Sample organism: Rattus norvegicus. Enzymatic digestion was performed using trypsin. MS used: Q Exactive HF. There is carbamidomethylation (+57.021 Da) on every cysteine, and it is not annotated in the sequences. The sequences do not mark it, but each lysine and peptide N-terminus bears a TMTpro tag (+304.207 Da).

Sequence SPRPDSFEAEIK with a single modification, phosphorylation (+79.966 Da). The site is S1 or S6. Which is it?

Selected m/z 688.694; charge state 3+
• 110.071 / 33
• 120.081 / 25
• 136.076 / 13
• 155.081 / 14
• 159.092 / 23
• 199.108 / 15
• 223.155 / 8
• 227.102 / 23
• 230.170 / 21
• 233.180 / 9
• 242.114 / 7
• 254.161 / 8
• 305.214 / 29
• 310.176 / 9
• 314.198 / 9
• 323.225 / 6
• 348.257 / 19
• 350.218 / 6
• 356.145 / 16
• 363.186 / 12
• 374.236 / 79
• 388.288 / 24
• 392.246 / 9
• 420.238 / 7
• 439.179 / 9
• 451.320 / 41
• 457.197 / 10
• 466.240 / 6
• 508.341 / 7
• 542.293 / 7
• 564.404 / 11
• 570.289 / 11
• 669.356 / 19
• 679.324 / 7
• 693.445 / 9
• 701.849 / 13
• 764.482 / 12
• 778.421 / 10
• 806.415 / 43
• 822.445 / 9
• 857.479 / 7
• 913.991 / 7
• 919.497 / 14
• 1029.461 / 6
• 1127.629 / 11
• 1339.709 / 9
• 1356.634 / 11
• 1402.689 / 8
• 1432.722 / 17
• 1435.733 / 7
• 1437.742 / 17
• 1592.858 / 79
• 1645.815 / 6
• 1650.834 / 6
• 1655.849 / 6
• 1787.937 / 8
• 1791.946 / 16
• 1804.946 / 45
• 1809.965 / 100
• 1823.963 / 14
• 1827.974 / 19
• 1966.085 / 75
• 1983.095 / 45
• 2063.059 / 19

Site assignment: S1 (S[+79.9663]PRPDSFEAEIK). Judged by b3^2 at 363.186, y7 at 1127.629 and y11 at 1592.858, the fit is to S1 and not to S6.

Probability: 0.99
Matched peaks:
451.320,y1
564.404,y2
693.445,y3
764.482,y4
1127.629,y7
1339.709,y9
1592.858,y11
363.186,b3^2
374.236,y4-NH3^2
314.198,b3-H3PO4^2
420.238,b5-H3PO4^2
1402.689,b10-H3PO4
701.849,b10-H3PO4^2
466.240,PRPD internal
120.081,imm F
305.214,cleaved tag